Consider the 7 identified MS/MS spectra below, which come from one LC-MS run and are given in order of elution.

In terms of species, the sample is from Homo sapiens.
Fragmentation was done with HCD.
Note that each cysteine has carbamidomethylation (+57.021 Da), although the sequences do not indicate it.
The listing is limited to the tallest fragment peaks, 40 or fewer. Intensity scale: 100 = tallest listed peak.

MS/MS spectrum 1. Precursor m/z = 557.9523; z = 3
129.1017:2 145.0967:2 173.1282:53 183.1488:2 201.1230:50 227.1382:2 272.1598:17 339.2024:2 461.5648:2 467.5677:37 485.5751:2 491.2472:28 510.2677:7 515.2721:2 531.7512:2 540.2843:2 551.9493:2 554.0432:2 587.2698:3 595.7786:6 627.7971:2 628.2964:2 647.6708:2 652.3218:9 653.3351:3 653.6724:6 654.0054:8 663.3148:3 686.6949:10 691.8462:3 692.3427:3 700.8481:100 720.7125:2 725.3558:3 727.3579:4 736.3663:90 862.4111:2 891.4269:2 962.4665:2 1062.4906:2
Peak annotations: y4 = 510.2677, y6 = 725.3558, y7 = 862.4111, y9 = 1062.4906, y9++ = 531.7512, y10++ = 595.7786, y11++ = 652.3218, y12++ = 700.8481, y12+++ = 467.5677, y13++ = 736.3663, y13+++ = 491.2472, b2 = 201.1230, b3 = 272.1598, y1-H2O = 129.1017, y10-NH3++ = 587.2698, y12-H2O++ = 691.8462, y13-H2O++ = 727.3579, a2 = 173.1282, precursor-H2O+++ = 551.9493, int PLQ = 339.2024, y12-H2O++ isotope = 692.3427
Hits:
1) SLAPLQAEHSQPHEK (confidence 99%)
Error: -1.5 ppm

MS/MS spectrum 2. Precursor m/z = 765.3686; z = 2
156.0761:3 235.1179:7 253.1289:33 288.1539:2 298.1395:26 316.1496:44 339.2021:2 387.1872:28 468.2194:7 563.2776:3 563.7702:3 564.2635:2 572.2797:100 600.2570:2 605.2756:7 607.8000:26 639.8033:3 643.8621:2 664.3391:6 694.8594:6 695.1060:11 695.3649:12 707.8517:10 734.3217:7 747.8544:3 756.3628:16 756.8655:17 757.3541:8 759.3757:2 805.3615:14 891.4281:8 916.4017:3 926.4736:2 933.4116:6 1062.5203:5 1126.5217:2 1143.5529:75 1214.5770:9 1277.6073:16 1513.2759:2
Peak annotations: y1 = 156.0761, y2 = 253.1289, y4 = 468.2194, y5 = 605.2756, y6 = 734.3217, y7 = 805.3615, y8 = 933.4116, y10 = 1143.5529, y10++ = 572.2797, y11 = 1214.5770, y11++ = 607.8000, y12++ = 664.3391, y13++ = 707.8517, b3 = 316.1496, b4 = 387.1872, b10 = 1062.5203, b12 = 1277.6073, y2-H2O = 235.1179, y10-NH3 = 1126.5217, y10-H2O++ = 563.2776, y10-NH3++ = 563.7702, b3-H2O = 298.1395, a3 = 288.1539, precursor-H2O++ = 756.3628, int PLQ = 339.2021, precursor-H2O++ isotope = 756.8655
Hits:
1) DSLAPLQAEHSQPH (confidence 99%)
Error: -2.9 ppm

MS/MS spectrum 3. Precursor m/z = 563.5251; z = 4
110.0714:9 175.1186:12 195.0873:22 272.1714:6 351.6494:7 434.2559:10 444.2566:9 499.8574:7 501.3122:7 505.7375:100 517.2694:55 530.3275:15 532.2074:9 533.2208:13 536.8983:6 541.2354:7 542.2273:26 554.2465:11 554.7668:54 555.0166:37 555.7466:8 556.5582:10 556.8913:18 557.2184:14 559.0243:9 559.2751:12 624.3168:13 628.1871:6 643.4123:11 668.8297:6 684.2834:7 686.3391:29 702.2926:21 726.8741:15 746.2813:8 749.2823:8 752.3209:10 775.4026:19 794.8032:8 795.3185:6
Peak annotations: y1 = 175.1186, y4 = 530.3275, y5 = 643.4123, y7++ = 434.2559, y14++ = 726.8741, y15++ = 775.4026, y15+++ = 517.2694, y18+++ = 624.3168, y20+++ = 686.3391, b2 = 195.0873, b7 = 702.2926, b7++ = 351.6494, b17+++ = 536.8983, b7-H2O = 684.2834, precursor-H2O++++ = 559.0243, immonium H = 110.0714, precursor-H2O++++ isotope = 559.2751
Hits:
1) GHGEPSHPPGGSGTESHILLER (confidence 90%)
Error: -2.9 ppm

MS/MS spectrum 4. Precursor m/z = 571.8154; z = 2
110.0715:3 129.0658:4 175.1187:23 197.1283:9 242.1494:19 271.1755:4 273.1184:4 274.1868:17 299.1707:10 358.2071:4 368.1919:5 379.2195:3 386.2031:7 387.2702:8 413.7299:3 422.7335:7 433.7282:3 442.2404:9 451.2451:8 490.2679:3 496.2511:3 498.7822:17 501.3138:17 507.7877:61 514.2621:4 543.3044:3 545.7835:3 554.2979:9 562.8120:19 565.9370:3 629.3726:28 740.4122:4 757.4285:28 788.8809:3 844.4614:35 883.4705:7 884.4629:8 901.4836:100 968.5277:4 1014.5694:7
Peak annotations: y1 = 175.1187, y2 = 274.1868, y3 = 387.2702, y4 = 501.3138, y5 = 629.3726, y6 = 757.4285, y6++ = 379.2195, y7 = 844.4614, y7++ = 422.7335, y8 = 901.4836, y8++ = 451.2451, y9 = 1014.5694, y9++ = 507.7877, y10++ = 543.3044, b2 = 129.0658, b3 = 242.1494, b4 = 299.1707, b5 = 386.2031, b6 = 514.2621, y7-H2O++ = 413.7299, y8-H2O = 883.4705, y8-NH3 = 884.4629, y8-H2O++ = 442.2404, y9-H2O++ = 498.7822, b5-H2O = 368.1919, b6-H2O = 496.2511, a4 = 271.1755, a5 = 358.2071, precursor-H2O++ = 562.8120, int GSQ = 273.1184
Hits:
1) GALGSQQNLVR (confidence 99%)
Error: -3.6 ppm

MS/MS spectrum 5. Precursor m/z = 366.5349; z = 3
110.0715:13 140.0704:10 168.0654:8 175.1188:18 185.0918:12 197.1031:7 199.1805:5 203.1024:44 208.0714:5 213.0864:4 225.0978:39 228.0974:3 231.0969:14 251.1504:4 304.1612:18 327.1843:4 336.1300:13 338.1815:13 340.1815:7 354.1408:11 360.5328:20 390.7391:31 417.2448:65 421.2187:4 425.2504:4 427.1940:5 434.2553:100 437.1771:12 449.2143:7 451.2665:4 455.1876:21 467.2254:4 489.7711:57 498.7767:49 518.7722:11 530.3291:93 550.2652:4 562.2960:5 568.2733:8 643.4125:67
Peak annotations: y1 = 175.1188, y2 = 304.1612, y3 = 417.2448, y4 = 530.3291, y5 = 643.4125, y6++ = 390.7391, y7++ = 434.2553, y8++ = 498.7767, b2 = 231.0969, b4 = 455.1876, b4++ = 228.0974, b5 = 568.2733, y7-H2O++ = 425.2504, y8-H2O++ = 489.7711, b2-H2O = 213.0864, b4-H2O = 437.1771, b5-H2O = 550.2652, a2 = 203.1024, a4 = 427.1940, precursor-H2O+++ = 360.5328, int SH-CO = 197.1031, int SH = 225.0978, int HI = 251.1504, int ESH-H2O = 336.1300, int SHI = 338.1815, int ESH = 354.1408, int SHIL = 451.2665, int ESHI = 467.2254, immonium H = 110.0715
Hits:
1) TESHILLER (confidence 99%)
Error: -4.4 ppm

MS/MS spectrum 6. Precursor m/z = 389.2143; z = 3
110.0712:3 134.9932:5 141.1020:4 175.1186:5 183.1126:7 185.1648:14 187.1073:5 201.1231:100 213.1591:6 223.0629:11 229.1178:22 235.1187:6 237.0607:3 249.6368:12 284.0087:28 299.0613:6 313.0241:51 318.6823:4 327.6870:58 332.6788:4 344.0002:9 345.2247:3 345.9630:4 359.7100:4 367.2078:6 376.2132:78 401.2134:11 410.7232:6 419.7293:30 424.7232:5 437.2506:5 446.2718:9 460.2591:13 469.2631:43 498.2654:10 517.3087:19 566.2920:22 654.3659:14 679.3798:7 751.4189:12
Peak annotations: y1 = 175.1186, y3 = 345.2247, y4 = 446.2718, y5 = 517.3087, y6 = 654.3659, y6++ = 327.6870, y7 = 751.4189, y7++ = 376.2132, y8++ = 419.7293, y9++ = 469.2631, b2 = 229.1178, y6-H2O++ = 318.6823, y7-H2O++ = 367.2078, y8-H2O++ = 410.7232, y9-H2O++ = 460.2591, a2 = 201.1231, int LV-CO = 185.1648, int VS = 187.1073, int LV = 213.1591, int PH = 235.1187, immonium H = 110.0712
Hits:
1) N[+0.9840]LVSPHATGIR (confidence 99%)
Error: -3.5 ppm

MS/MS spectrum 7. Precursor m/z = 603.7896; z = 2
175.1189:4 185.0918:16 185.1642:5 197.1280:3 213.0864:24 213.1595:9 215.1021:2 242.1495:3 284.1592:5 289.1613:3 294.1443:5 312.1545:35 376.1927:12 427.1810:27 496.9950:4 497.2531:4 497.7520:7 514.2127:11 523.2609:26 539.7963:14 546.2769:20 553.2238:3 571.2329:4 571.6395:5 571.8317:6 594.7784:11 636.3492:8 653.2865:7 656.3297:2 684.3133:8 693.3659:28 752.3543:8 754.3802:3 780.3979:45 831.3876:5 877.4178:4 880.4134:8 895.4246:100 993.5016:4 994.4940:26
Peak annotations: y1 = 175.1189, y2 = 289.1613, y3 = 376.1927, y4 = 523.2609, y5 = 636.3492, y6 = 693.3659, y7 = 780.3979, y8 = 895.4246, y9 = 994.4940, y9++ = 497.7520, y10++ = 546.2769, b2 = 213.0864, b3 = 312.1545, b4 = 427.1810, b5 = 514.2127, b6 = 571.2329, b7 = 684.3133, b8 = 831.3876, y8-H2O = 877.4178, b3-H2O = 294.1443, b6-H2O = 553.2238, a2 = 185.0918, a3 = 284.1592, precursor-H2O++ = 594.7784, int PV = 197.1280, int VD = 215.1021
Hits:
1) DPVDSGLFSNR (confidence 99%)
Error: -2.5 ppm